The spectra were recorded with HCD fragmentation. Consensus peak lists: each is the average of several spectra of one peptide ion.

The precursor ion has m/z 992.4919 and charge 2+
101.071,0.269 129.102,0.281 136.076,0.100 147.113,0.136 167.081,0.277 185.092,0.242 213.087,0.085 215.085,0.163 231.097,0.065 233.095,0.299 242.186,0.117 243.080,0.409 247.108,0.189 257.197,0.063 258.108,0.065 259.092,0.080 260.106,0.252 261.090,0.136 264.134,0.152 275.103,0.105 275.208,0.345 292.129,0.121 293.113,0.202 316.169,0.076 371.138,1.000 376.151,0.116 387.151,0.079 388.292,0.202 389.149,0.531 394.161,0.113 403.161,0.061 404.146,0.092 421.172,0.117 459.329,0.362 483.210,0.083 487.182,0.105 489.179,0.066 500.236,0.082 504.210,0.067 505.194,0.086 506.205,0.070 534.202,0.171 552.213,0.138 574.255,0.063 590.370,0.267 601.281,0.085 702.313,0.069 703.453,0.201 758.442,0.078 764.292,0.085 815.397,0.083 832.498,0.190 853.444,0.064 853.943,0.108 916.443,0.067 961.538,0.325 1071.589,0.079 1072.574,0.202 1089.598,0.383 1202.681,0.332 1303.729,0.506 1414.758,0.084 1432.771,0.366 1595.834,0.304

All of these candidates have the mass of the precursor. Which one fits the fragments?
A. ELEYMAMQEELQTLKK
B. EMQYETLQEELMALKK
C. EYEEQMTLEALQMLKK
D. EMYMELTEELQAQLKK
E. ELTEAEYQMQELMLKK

B = EMQYETLQEELMALKK.

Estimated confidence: 99%
Interpreted peaks: {"immonium Q": 101.071, "y1-18": 129.102, "immonium Y": 136.076, "y1": 147.113, "ET-18 internal": 213.087, "ET internal": 231.097, "a2": 233.095, "LK internal": 242.186, "b2-18": 243.080, "y2-18": 257.197, "QE internal": 258.108, "EE internal": 259.092, "MQ internal": 260.106, "b2": 261.090, "QY-28 internal": 264.134, "YE-18 internal": 275.103, "y2": 275.208, "QY internal": 292.129, "YE internal": 293.113, "LMA internal": 316.169, "b3-18": 371.138, "YET-18 internal": 376.151, "QEE internal": 387.151, "y3": 388.292, "b3": 389.149, "YET internal": 394.161, "QYE-18 internal": 403.161, "QYE internal": 421.172, "y4": 459.329, "LQEE internal": 500.236, "b4-18": 534.202, "b4": 552.213, "y5": 590.370, "y6": 703.453, "b6-18": 764.292, "y7": 832.498, "y14-18^2": 853.444, "y14-17^2": 853.943, "y8": 961.538, "y9-18": 1071.589, "y9-17": 1072.574, "y9": 1089.598, "y10": 1202.681, "y11": 1303.729, "y12-18": 1414.758, "y12": 1432.771, "y13": 1595.834}